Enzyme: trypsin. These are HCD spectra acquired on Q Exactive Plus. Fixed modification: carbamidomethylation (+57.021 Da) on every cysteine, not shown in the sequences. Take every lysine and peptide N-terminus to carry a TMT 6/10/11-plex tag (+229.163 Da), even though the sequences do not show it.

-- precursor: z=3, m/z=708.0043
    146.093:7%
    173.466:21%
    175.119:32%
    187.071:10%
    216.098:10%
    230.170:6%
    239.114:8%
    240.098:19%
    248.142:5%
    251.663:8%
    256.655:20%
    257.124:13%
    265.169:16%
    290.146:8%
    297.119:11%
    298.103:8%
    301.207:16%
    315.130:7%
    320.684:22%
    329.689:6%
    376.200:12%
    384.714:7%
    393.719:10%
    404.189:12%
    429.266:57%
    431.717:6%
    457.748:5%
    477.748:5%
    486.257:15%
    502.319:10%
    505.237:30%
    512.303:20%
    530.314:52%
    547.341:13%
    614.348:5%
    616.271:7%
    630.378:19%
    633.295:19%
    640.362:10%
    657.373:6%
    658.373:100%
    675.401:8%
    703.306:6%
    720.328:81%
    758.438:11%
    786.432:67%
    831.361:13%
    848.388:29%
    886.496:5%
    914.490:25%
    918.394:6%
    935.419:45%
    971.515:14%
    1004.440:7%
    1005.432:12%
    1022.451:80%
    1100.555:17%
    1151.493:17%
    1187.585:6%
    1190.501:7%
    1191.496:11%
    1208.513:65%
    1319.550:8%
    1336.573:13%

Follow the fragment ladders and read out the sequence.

The uncharged mass of the precursor at m/z 708.0043 (3+) is 2120.991 Da.

y series, read from the C-terminus, starting from water plus a proton (19.018):
y1 175.119: +156.101 = R
y2 290.146: +115.027 = D
y3 404.189: +114.043 = N
y4 505.237: +101.048 = T
y5 633.295: +128.058 = Q
y6 720.328: +87.033 = S
y7 848.388: +128.060 = Q
y8 935.419: +87.031 = S
y9 1022.451: +87.032 = S
y10 1151.493: +129.042 = E
y11 1208.513: +57.020 = G
y12 1336.573: +128.060 = Q
MH+ minus the last y ion: 785.43 = residues not identified by this step

Stepping through the b ions from the N-terminus, beginning from a proton (1.007):
b1 301.207: +300.200 = A with the terminal +229.16
b2 429.266: +128.059 = Q
b3 530.314: +101.048 = T
b4 658.373: +128.059 = Q
b5 786.432: +128.059 = Q
b6 914.490: +128.058 = Q
b7 971.515: +57.025 = G
b8 1100.555: +129.040 = E
b9 1187.585: +87.030 = S

Peptide match AQTQQQGESSQSQTNDR; calc. mass 2120.989 Da.

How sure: almost certain
What each peak is:
- b4+, 658.373
- y6+, 720.328
- y9+, 1022.451
- b5+, 786.432
- y11+, 1208.513
- b2+, 429.266
- b3+, 530.314
- y8+, 935.419
- y1+, 175.119
- y4+, 505.237
- y7+, 848.388
- b6+, 914.490
- b3-H2O+, 512.303
- a4+, 630.378
- y5+, 633.295
- b8+, 1100.555
- y10+, 1151.493
- b1+, 301.207
- b7+, 971.515
- y12+, 1336.573
- y7-NH3+, 831.361
- int. QQ, 257.124
- y9-NH3+, 1005.432
- y3+, 404.189
- int. QGE-H2O, 297.119
- a5+, 758.438
- y11-NH3+, 1191.496
- int. SQ, 216.098
- a3+, 502.319
- b4-H2O+, 640.362
- int. GE, 187.071
- y2+, 290.146
- y12-NH3+, 1319.550
- y9-H2O+, 1004.440
- y11-H2O+, 1190.501
- int. QGE, 315.130
- y5-NH3+, 616.271
- y6-NH3+, 703.306
- y8-NH3+, 918.394
- tag ion, 230.170
- b9+, 1187.585
- a6+, 886.496